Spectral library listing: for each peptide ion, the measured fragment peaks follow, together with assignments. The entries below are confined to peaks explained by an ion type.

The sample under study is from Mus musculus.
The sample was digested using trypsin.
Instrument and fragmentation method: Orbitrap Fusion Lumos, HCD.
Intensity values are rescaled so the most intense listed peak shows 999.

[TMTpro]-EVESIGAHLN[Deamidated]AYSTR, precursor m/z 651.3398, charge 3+
110.071 659 immonium H
175.119 173 y(1)
223.156 71 int HL-CO
251.151 84 int HL
266.125 72 int GAH
305.215 116 intact tag
434.258 179 b(1)
481.739 226 y(8)^2+
526.263 78 y(4)
533.327 168 b(2)
545.769 75 y(10)^2+
564.305 250 b(8)^2+
597.300 898 y(5)
620.848 68 b(9)^2+
662.370 340 b(3)
678.360 126 b(10)^2+
695.300 81 y(6)-NH3
712.328 999 y(6)
731.392 214 b(4)-H2O
749.402 473 b(4)
825.412 729 y(7)
862.487 114 b(5)
919.508 436 b(6)
962.556 70 a(7)
990.544 693 b(7)
1033.507 80 y(9)
1090.530 283 y(10)
P(correct): 0.99

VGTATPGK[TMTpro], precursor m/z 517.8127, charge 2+
145.097 19 int TA-CO
155.081 24 int PG
157.097 27 b(2)
159.076 28 int GT
173.092 44 int TA
240.134 85 b(3)-H2O
256.129 32 int TPG
258.145 70 b(3)
305.214 23 intact tag
311.171 51 b(4)-H2O
331.161 31 int GTAT
344.719 20 y(4)-H2O^2+
353.725 31 y(4)^2+
380.238 40 y(5)-H2O^2+
412.219 78 b(5)-H2O
451.320 126 y(1)
508.342 199 y(2)
605.394 999 y(3)
706.442 109 y(4)
777.479 20 y(5)
P(correct): 0.99

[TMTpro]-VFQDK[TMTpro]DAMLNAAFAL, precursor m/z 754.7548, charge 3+
104.053 68 immonium M
120.081 446 immonium F
186.087 65 int NA
191.118 122 int AF-CO
203.139 90 y(2)
219.113 143 int AF
228.135 76 int LN
299.171 66 int LNA
305.214 49 intact tag
359.176 40 int MLN
404.283 224 b(1)
551.352 128 b(2)
613.873 118 b(5)^2+
663.364 73 int DK[TMTpro]D
671.387 520 b(6)^2+
706.906 962 b(7)^2+
763.424 55 b(8)-H2O^2+
772.426 999 b(8)^2+
794.436 81 b(4)
828.968 268 b(9)^2+
885.989 378 b(10)^2+
921.509 295 b(11)^2+
957.025 142 b(12)^2+
P(correct): 0.99

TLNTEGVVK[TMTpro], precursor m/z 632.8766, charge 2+
102.055 84 immonium E
187.144 388 a(2)
188.103 62 int NT-CO
198.087 112 int NT-H2O
213.087 63 int TE-H2O
215.139 214 b(2)
216.098 196 int NT
231.098 149 int TE
305.215 67 intact tag
329.182 97 b(3)
402.162 57 int NTEG
412.220 65 b(4)-H2O
430.230 46 b(4)
451.320 765 y(1)
550.389 999 y(2)
649.458 140 y(3)
706.479 663 y(4)
817.512 48 y(5)-H2O
835.522 202 y(5)
936.570 122 y(6)
1050.612 46 y(7)
P(correct): 0.99